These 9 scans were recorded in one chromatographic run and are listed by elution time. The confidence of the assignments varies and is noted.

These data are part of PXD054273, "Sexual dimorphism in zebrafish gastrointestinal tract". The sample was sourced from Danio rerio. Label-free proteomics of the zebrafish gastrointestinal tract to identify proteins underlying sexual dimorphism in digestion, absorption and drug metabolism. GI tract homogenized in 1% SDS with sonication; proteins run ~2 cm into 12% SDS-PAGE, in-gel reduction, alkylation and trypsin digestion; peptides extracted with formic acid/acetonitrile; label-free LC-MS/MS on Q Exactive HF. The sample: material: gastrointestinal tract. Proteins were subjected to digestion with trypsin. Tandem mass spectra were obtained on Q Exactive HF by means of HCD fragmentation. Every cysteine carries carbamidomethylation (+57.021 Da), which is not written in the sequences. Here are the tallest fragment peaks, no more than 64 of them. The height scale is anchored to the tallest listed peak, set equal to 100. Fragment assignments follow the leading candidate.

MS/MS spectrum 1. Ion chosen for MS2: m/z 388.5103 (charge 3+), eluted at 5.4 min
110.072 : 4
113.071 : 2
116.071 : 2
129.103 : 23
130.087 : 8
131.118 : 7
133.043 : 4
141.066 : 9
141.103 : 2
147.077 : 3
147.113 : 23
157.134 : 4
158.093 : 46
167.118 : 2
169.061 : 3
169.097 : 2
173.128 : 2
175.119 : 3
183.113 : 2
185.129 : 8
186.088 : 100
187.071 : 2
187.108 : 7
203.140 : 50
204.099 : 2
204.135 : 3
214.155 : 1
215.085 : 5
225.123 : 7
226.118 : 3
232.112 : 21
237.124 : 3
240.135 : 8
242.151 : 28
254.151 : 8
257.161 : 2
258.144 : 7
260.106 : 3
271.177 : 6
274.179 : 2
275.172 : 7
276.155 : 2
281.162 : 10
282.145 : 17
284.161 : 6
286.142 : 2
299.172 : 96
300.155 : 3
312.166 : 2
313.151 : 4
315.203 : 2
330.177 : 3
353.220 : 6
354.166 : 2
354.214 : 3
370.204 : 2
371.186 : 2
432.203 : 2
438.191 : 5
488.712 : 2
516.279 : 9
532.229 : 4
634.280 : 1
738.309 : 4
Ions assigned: 147.113 [y1] | 738.309 [y6] | 438.191 [y7^2] | 488.712 [y8^2] | 532.229 [y9^2] | 187.108 [b2] | 129.103 [y1-18] | 130.087 [y1-17] | 169.097 [b2-18] | 110.072 [imm H] | 133.043 [imm C(cam)]
Likeliest peptide: VSTHCTNTDK as its M+1 isotope
Confidence: 0.80

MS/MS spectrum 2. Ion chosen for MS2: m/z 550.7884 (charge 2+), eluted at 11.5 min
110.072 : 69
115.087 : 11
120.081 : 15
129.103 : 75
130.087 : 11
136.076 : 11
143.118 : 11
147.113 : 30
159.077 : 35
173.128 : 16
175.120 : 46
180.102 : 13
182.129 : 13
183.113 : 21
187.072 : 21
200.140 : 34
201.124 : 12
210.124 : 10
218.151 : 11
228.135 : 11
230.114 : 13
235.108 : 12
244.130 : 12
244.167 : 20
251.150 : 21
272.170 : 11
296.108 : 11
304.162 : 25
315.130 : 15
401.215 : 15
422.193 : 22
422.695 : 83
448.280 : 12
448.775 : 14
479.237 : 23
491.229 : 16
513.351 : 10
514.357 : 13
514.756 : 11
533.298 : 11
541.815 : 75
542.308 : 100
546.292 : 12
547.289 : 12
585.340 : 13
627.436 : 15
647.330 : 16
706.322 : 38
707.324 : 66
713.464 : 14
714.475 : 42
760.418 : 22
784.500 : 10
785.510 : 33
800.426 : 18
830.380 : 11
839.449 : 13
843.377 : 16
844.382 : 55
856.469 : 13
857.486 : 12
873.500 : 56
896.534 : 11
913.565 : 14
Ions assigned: 175.120 [y1] | 304.162 [y2] | 401.215 [y3] | 585.340 [y5] | 800.426 [y7] | 159.077 [b2] | 230.114 [b3]
Likeliest peptide: SAAASQALPER
Confidence: 0.85

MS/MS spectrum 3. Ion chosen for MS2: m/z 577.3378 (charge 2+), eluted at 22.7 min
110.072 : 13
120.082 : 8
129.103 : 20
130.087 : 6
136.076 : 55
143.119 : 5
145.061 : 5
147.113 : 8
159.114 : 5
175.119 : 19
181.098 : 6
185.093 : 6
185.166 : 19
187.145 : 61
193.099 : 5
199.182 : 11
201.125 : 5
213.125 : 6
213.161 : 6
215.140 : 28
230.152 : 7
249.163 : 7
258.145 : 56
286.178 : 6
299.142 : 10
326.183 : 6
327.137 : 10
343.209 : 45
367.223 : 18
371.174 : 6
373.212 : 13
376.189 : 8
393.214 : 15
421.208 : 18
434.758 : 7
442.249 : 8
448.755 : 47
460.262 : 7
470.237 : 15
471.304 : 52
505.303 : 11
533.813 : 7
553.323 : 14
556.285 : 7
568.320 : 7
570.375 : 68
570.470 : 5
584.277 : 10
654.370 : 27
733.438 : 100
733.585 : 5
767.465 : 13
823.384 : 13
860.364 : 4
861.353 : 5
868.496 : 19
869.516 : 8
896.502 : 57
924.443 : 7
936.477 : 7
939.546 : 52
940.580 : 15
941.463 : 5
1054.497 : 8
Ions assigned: 175.119 [y1] | 553.323 [y5] | 654.370 [y6] | 767.465 [y7] | 868.496 [y8] | 434.758 [y8^2] | 939.546 [y9] | 215.140 [b2] | 286.178 [b3] | 187.145 [a2] | 373.212 [TLTG internal] | 110.072 [imm H]
Likeliest peptide: TIATLTGHAIR
Confidence: 0.99

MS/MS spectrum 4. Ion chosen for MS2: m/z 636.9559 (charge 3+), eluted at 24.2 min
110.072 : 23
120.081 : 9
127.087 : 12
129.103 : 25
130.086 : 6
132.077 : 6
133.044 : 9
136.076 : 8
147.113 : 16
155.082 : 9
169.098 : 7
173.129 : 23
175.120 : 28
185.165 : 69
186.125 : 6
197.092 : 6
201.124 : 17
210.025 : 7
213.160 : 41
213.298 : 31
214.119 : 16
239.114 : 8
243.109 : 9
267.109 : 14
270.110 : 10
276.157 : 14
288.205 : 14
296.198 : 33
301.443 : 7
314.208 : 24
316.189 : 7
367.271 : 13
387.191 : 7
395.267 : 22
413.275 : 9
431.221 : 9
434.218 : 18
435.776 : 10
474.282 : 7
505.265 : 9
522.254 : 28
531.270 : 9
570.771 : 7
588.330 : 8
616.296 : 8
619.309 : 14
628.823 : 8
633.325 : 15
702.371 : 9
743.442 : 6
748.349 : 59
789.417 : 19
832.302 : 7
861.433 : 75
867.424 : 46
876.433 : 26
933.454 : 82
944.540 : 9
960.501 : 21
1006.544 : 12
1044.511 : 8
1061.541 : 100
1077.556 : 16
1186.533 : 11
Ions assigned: 175.120 [y1] | 867.424 [y7] | 434.218 [y7^2] | 1077.556 [y9] | 619.309 [y10^2] | 155.082 [b2] | 270.110 [b3] | 832.302 [b7] | 127.087 [a2] | 110.072 [imm H] | 133.044 [imm C(cam)] | 136.076 [imm Y]
Likeliest peptide: GPDCELCPLPGHTHYR
Confidence: 0.70

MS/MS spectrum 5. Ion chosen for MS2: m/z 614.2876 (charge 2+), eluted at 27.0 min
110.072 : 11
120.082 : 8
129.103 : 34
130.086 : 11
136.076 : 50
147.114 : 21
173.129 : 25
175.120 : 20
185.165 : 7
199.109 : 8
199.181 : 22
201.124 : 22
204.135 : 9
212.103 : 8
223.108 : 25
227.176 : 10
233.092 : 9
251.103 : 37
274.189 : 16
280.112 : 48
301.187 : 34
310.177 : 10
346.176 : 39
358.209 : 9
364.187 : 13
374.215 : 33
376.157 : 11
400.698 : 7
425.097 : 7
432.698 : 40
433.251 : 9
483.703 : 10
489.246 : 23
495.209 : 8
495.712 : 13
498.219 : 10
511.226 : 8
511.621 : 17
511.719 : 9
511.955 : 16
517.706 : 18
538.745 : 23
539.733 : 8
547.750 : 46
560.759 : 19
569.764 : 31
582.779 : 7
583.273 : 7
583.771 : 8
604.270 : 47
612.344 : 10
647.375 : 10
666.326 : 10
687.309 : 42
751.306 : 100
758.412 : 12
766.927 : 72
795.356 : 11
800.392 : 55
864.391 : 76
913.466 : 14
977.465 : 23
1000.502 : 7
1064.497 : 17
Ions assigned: 175.120 [y1] | 374.215 [y4] | 489.246 [y5] | 604.270 [y6] | 751.306 [y7] | 376.157 [y7^2] | 864.391 [y8] | 432.698 [y8^2] | 977.465 [y9] | 1064.497 [y10] | 251.103 [b2] | 364.187 [b3] | 687.309 [y7-64] | 800.392 [y8-64] | 400.698 [y8-64^2] | 1000.502 [y10-64] | 233.092 [b2-18] | 346.176 [b3-18] | 223.108 [a2] | 173.129 [SI-28 internal] | 199.181 [II-28 internal] | 201.124 [SI internal] | 227.176 [II internal] | 136.076 [imm Y]
Likeliest peptide: YSIIM(+15.99)DN(+0.98)GAAR
Confidence: 0.99

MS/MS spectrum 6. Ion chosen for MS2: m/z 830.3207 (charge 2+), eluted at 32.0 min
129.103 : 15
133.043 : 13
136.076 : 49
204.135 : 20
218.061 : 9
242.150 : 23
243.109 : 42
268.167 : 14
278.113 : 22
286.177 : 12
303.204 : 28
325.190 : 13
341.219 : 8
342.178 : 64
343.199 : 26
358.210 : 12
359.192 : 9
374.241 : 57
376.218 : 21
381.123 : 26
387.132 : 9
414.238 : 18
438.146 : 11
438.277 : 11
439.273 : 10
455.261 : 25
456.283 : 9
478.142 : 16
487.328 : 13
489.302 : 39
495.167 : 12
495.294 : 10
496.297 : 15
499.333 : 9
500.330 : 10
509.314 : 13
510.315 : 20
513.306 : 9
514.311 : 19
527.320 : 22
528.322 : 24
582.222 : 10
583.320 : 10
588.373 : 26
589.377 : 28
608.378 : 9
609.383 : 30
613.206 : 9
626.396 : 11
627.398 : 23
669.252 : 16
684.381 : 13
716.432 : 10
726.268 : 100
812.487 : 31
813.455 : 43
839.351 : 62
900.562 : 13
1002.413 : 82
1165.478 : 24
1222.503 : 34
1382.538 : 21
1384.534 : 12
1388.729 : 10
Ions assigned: 669.252 [y5] | 726.268 [y6] | 839.351 [y7] | 1002.413 [y8] | 1165.478 [y9] | 1222.503 [y10] | 1382.538 [y11] | 278.113 [b2] | 438.146 [b3] | 495.167 [b4] | 478.142 [b4-17] | 381.123 [CGY internal] | 133.043 [imm C(cam)] | 136.076 [imm Y]
Likeliest peptide: YNCGYYLGSCSCR
Confidence: 0.75

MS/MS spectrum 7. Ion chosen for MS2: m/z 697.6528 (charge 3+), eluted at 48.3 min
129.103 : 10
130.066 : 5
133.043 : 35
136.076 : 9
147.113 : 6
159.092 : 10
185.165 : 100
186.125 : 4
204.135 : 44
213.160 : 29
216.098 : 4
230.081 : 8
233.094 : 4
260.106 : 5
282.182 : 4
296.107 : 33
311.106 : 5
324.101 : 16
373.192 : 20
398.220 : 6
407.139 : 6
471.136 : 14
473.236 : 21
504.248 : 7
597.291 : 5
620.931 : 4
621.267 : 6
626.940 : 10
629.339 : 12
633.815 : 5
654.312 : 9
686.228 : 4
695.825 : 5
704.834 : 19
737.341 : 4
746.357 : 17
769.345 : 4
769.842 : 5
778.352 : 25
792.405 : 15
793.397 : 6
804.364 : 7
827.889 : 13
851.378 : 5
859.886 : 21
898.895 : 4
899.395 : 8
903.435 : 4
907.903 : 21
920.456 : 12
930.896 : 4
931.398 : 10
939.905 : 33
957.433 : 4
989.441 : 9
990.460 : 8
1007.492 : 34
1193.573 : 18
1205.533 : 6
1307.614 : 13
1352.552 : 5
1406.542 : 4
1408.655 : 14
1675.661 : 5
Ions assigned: 147.113 [y1] | 204.135 [y2] | 473.236 [y5] | 629.339 [y6] | 792.405 [y7] | 920.456 [y8] | 1007.492 [y9] | 504.248 [y9^2] | 1193.573 [y10] | 597.291 [y10^2] | 1307.614 [y11] | 654.312 [y11^2] | 1408.655 [y12] | 704.834 [y12^2] | 778.352 [y13^2] | 859.886 [y14^2] | 939.905 [y15^2] | 626.940 [y15^3] | 989.441 [y16^2] | 213.160 [b2] | 373.192 [b3] | 129.103 [y1-18] | 186.125 [y2-18] | 903.435 [y8-17] | 990.460 [y9-17] | 695.825 [y12-18^2] | 746.357 [y13-64^2] | 769.345 [y13-18^2] | 769.842 [y13-17^2] | 827.889 [y14-64^2] | 851.378 [y14-17^2] | 907.903 [y15-64^2] | 930.896 [y15-18^2] | 931.398 [y15-17^2] | 957.433 [y16-64^2] | 185.165 [a2] | 216.098 [TN internal] | 260.106 [VC internal] | 296.107 [CY-28 internal] | 311.106 [YM(+15.99) internal] | 324.101 [CY internal] | 471.136 [CYM(+15.99) internal] | 133.043 [imm C(cam)] | 136.076 [imm Y] | 159.092 [imm W]
Likeliest peptide: LVCYM(+15.99)TNWSQYRPGN(+0.98)GK
Confidence: 0.99

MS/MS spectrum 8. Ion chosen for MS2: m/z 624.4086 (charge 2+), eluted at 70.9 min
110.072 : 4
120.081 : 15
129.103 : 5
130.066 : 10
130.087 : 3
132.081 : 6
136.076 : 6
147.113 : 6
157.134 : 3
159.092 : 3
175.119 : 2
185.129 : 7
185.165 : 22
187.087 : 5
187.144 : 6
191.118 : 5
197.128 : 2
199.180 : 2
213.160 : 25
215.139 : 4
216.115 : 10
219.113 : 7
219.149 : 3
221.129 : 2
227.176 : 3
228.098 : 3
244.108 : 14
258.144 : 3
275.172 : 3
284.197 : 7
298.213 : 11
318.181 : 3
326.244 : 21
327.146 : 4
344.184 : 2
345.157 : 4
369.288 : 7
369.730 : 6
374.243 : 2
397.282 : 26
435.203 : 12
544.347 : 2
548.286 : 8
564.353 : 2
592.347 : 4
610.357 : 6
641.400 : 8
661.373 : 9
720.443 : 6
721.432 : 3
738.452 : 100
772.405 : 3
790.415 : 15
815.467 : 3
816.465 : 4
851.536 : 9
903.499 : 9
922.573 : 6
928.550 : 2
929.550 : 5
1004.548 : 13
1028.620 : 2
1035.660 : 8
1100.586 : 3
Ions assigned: 147.113 [y1] | 374.243 [y3] | 544.347 [y5] | 641.400 [y6] | 738.452 [y7] | 369.730 [y7^2] | 851.536 [y8] | 922.573 [y9] | 1035.660 [y10] | 213.160 [b2] | 326.244 [b3] | 397.282 [b4] | 129.103 [y1-18] | 130.087 [y1-17] | 721.432 [y7-17] | 185.165 [a2] | 369.288 [a4] | 157.134 [LA-28 internal] | 185.129 [LA internal] | 199.180 [IL-28 internal] | 227.176 [IL internal] | 298.213 [ILA internal] | 592.347 [PPGLNL internal]
Likeliest peptide: VILAIPPGLNLK
Confidence: 0.99

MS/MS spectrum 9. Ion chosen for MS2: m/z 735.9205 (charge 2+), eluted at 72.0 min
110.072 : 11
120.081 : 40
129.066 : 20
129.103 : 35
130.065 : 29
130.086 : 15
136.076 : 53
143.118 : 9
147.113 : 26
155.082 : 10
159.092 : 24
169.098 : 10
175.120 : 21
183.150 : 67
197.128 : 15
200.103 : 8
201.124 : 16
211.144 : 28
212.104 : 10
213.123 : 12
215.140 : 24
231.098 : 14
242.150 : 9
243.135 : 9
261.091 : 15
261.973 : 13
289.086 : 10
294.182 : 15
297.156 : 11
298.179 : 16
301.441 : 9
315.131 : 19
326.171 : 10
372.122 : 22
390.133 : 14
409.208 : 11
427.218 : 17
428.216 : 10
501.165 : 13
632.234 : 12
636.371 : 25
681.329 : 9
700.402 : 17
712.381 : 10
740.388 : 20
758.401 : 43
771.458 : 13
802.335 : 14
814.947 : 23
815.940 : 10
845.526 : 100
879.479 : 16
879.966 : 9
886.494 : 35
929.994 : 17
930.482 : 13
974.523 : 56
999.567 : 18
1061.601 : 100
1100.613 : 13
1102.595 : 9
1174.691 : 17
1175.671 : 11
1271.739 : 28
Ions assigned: 175.120 [y1] | 845.526 [y7] | 1061.601 [y9] | 1174.691 [y10] | 1271.739 [y11] | 636.371 [y11^2] | 129.066 [b2] | 200.103 [b3] | 297.156 [b4] | 298.179 [PIS internal] | 326.171 [EPV internal] | 427.218 [PISE internal] | 120.081 [imm F]
Likeliest peptide: GAAPISEPVLTFLR
Confidence: 0.80